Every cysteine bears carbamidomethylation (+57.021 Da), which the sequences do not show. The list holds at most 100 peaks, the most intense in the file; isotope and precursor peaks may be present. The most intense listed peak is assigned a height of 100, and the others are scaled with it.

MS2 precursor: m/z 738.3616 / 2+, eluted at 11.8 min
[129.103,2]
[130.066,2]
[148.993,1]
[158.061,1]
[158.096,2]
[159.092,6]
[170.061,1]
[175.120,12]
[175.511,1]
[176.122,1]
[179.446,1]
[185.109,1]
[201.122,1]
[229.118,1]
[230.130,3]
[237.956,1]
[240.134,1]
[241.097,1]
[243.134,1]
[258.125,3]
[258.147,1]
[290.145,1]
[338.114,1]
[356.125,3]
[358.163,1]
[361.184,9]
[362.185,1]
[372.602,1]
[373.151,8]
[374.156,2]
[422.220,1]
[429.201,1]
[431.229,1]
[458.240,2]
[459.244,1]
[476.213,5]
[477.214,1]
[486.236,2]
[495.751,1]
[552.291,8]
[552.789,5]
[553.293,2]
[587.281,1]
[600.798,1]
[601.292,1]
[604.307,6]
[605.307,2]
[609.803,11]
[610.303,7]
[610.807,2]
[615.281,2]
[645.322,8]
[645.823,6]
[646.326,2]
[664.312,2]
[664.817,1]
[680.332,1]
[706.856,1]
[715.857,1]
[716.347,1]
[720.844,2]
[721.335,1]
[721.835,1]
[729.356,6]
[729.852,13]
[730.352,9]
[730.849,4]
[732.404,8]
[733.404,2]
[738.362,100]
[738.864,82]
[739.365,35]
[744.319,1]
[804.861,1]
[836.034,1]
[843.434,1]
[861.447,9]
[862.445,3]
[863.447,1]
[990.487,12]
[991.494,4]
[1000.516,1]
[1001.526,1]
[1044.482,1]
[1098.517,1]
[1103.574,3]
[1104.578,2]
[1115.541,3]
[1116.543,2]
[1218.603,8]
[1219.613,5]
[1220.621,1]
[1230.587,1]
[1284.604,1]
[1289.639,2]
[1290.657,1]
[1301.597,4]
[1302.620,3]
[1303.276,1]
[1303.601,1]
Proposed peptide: WADLEEKKDADR [0.99]
Modifications: none | Mass error: +2.3 ppm | Intensity explained: 94% | Cleavages seen: 11 of 11 | Organism: Homo sapiens | Precursor neutral mass: 1474.709 Da | Stretches of unproven order: none
Explained peaks: 738.362: p²⁺, 738.864: p²⁺ iso1, 739.365: p²⁺ iso2, 729.852: p-NH3²⁺, 175.120: y1, 990.487: y8, 609.803: y10²⁺, 361.184: y3, 730.352: p-NH3²⁺ iso1, 861.447: y7, 373.151: b3, 645.322: y11²⁺, 732.404: y6, 1218.603: y10, 552.291: y9²⁺, 610.303: y10²⁺ iso1, 645.823: y11²⁺ iso1, 729.356: p-H2O²⁺, 604.307: y5, 159.092: imm W, 476.213: y4, 1219.613: y10 iso1, 552.789: y9²⁺ iso1, 991.494: y8 iso1, 1301.597: b11, 730.849: p-NH3²⁺ iso2, 1103.574: y9, 862.445: y7 iso1, 230.130: a2, 258.125: b2, 1115.541: b9, 1116.543: b9 iso1, 1289.639: y11, 733.404: y6 iso1, 1104.578: y9 iso1, 646.326: y11²⁺ iso2, 610.807: y10²⁺ iso2, 553.293: y9²⁺ iso2, 374.156: b3 iso1, 615.281: b5, 605.307: y5 iso1, 486.236: b4, 458.240: a4, 843.434: y7-H2O, 201.122: int(DL-CO), 1098.517: b9-NH3, 1220.621: y10 iso2, 744.319: b6, 601.292: y10-NH3²⁺, 362.185: y3 iso1, 1000.516: b8, 495.751: y8²⁺, 600.798: y10-H2O²⁺, 477.214: y4 iso1, 358.163: int(DLE), 422.220: y7-H2O²⁺, 863.447: y7 iso2, 290.145: y2, 459.244: a4 iso1, 1001.526: b8 iso1, 587.281: y5-NH3, 431.229: y7²⁺, 229.118: int(DL), 240.134: int(EK-H2O), 429.201: int(ADLE), 176.122: y1 iso1, 243.134: int(LE), 258.147: int(EK)

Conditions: The sample originates from Homo sapiens. Proteins were cut into peptides with trypsin. The method of fragmentation was HCD.